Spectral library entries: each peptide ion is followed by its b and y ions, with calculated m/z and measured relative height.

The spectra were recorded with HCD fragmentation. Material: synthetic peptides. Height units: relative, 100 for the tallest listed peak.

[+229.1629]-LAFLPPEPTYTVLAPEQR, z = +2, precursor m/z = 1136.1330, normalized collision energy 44
1. 175.119 = 11% y1
2. 303.178 = 15% y2
3. 343.254 = 63% b1
4. 414.291 = 100% b2
5. 529.273 = 11% y4
6. 561.360 = 54% b3
7. 600.310 = 6% y5
8. 674.444 = 13% b4
9. 713.394 = 5% y6
10. 812.462 = 4% y7
11. 913.510 = 4% y8
12. 997.592 = 2% b7
13. 1076.573 = 3% y9
14. 1177.621 = 1% y10
15. 1274.674 = 13% y11
16. 1403.717 = 1% y12
17. 1500.769 = 3% y13
18. 1597.822 = 7% y14

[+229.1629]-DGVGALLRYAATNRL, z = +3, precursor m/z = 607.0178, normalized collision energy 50
1. 132.102 = 4% y1
2. 288.203 = 6% y2
3. 345.197 = 27% b1
4. 402.219 = 35% b2
5. 482.770 = 2% y8^2
6. 501.287 = 22% b3
7. 503.294 = 4% y4
8. 506.311 = 13% b8^2
9. 539.312 = 2% y9^2
10. 558.308 = 100% b4
11. 574.331 = 11% y5
12. 587.843 = 4% b9^2
13. 623.361 = 7% b10^2
14. 629.346 = 88% b5
15. 645.368 = 14% y6
16. 658.880 = 3% b11^2
17. 742.430 = 28% b6
18. 808.431 = 11% y7
19. 855.514 = 6% b7

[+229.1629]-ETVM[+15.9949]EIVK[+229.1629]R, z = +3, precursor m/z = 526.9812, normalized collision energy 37
1. 175.119 = 78% y1
2. 316.226 = 13% y3^2
3. 359.213 = 35% b1
4. 372.768 = 100% y4^2
5. 437.290 = 18% y5^2
6. 460.260 = 49% b2
7. 559.329 = 78% b3
8. 560.341 = 13% y7^2
9. 610.865 = 7% y8^2
10. 631.445 = 11% y3
11. 702.912 = 13% b8^2
12. 706.364 = 15% b4
13. 744.529 = 5% y4
14. 835.407 = 27% b5
15. 873.572 = 9% y5

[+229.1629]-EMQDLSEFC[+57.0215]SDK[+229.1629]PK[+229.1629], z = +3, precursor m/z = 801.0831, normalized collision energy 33
1. 359.213 = 24% b1
2. 376.276 = 50% y1
3. 415.797 = 100% y3^2
4. 473.328 = 69% y2
5. 490.253 = 8% b2
6. 516.826 = 9% y5^2
7. 618.312 = 10% b3
8. 670.376 = 9% y7^2
9. 733.339 = 47% b4
10. 734.897 = 7% y8^2
11. 778.413 = 8% y9^2
12. 834.955 = 14% y10^2
13. 846.423 = 9% b5
14. 964.960 = 25% b12^2
15. 1022.018 = 13% y13^2
16. 1062.497 = 10% b7
17. 1571.656 = 24% b11

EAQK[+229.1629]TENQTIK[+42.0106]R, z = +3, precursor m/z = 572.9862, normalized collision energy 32
1. 175.119 = 21% y1
2. 201.087 = 6% b2
3. 280.182 = 5% y4^2
4. 329.146 = 5% b3
5. 343.705 = 7% b4^2
6. 344.211 = 3% y5^2
7. 345.224 = 23% y2
8. 394.229 = 4% b5^2
9. 401.233 = 6% y6^2
10. 458.309 = 30% y3
11. 458.750 = 6% b6^2
12. 515.772 = 6% b7^2
13. 559.356 = 57% y4
14. 579.801 = 5% b8^2
15. 686.403 = 23% b4
16. 687.415 = 38% y5
17. 694.907 = 37% y9^2
18. 758.936 = 22% y10^2
19. 787.451 = 8% b5
20. 801.458 = 100% y6
21. 916.494 = 5% b6
22. 930.500 = 27% y7
23. 1031.548 = 23% y8

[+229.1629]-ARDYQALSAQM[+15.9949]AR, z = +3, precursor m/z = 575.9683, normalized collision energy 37
1. 175.119 = 62% y1
2. 229.158 = 12% b2^2
3. 246.156 = 25% y2
4. 286.671 = 100% b3^2
5. 368.203 = 12% b4^2
6. 432.224 = 62% y8^2
7. 467.751 = 62% b6^2
8. 524.293 = 50% b7^2
9. 567.809 = 62% b8^2
10. 572.335 = 12% b3
11. 603.327 = 50% b9^2
12. 667.357 = 62% b10^2
13. 679.319 = 25% y6
14. 735.399 = 12% b4
15. 863.457 = 12% b5

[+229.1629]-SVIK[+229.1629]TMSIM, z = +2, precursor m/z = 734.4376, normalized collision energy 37
1. 263.142 = 2% y2
2. 317.202 = 22% b1
3. 416.271 = 25% b2
4. 443.810 = 21% b4^2
5. 494.334 = 28% b5^2
6. 529.355 = 20% b3
7. 559.854 = 46% b6^2
8. 603.370 = 100% b7^2
9. 659.912 = 30% b8^2
10. 886.613 = 4% b4
11. 939.520 = 19% y6
12. 987.660 = 4% b5
13. 1052.604 = 17% y7
14. 1118.701 = 3% b6
15. 1151.673 = 10% y8

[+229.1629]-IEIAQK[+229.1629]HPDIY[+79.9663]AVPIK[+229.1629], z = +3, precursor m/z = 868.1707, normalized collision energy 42
1. 293.710 = 1% y3^2
2. 343.254 = 15% b1
3. 376.276 = 45% y1
4. 472.297 = 28% b2
5. 489.360 = 6% y2
6. 571.371 = 18% b6^2
7. 585.381 = 16% b3
8. 586.413 = 100% y3
9. 639.900 = 26% b7^2
10. 656.418 = 13% b4
11. 685.481 = 9% y4
12. 688.427 = 1% b8^2
13. 745.940 = 31% b9^2
14. 756.518 = 6% y5
15. 784.477 = 13% b5
16. 802.482 = 5% b10^2
17. 910.018 = 2% y11^2
18. 923.997 = 4% b11^2
19. 959.516 = 2% b12^2
20. 999.548 = 3% y6
21. 1112.632 = 2% y7
22. 1141.734 = 6% b6
23. 1278.793 = 3% b7
24. 1324.712 = 2% y9